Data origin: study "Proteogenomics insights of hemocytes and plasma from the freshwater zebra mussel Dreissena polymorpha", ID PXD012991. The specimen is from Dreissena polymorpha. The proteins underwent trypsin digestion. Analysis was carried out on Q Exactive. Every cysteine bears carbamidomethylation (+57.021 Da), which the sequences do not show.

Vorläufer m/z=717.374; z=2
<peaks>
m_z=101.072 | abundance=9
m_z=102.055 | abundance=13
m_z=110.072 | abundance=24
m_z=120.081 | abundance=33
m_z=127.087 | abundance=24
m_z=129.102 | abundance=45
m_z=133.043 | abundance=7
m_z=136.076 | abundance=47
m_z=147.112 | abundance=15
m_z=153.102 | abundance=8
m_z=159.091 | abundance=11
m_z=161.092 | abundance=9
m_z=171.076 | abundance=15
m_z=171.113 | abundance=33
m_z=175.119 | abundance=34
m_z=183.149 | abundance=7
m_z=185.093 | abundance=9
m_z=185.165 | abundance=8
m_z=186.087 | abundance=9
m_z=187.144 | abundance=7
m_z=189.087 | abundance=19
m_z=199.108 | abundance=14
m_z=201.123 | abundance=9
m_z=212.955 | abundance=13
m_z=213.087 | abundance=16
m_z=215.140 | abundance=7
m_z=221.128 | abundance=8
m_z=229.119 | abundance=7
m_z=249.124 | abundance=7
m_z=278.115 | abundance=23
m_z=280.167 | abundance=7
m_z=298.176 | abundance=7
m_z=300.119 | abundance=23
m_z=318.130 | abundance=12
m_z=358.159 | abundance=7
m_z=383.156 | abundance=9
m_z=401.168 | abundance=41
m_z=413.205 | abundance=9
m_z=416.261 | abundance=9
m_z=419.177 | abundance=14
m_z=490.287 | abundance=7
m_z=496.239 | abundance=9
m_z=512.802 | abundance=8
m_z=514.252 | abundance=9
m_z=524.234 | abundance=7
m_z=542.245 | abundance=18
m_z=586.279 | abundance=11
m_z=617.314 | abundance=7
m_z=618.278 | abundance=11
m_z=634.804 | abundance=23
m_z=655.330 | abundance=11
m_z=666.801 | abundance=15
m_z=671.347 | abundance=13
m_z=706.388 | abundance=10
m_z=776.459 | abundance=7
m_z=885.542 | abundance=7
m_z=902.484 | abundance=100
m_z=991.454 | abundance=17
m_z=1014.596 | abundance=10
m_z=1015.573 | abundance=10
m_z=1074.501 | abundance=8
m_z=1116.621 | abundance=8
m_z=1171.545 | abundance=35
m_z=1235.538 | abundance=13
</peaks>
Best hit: TSETIPSIDEITK - 99%
Mods: none
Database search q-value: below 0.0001
Protein: Mitochondrial proton/calcium exchanger protein (DPMN_163735, A0A9D4ETU7)
Protein positions: 335-347
Species: Dreissena polymorpha
Measured neutral mass: 1432.733 Da
Identified fragments: {"102.06": "immonium E", "129.10": "y_1-H2O", "147.11": "y_1", "161.09": "a_2", "171.08": "b_2-H2O", "189.09": "b_2", "280.17": "IPS-H2O internal", "298.18": "IPS internal", "300.12": "b_3-H2O", "318.13": "b_3", "358.16": "IDE internal", "401.17": "b_4-H2O", "413.21": "PSID internal", "419.18": "b_4", "490.29": "y_4", "514.25": "b_5-H2O", "542.25": "PSIDE internal", "655.33": "PSIDEI internal", "902.48": "y_8", "1015.57": "y_9", "1116.62": "y_10"}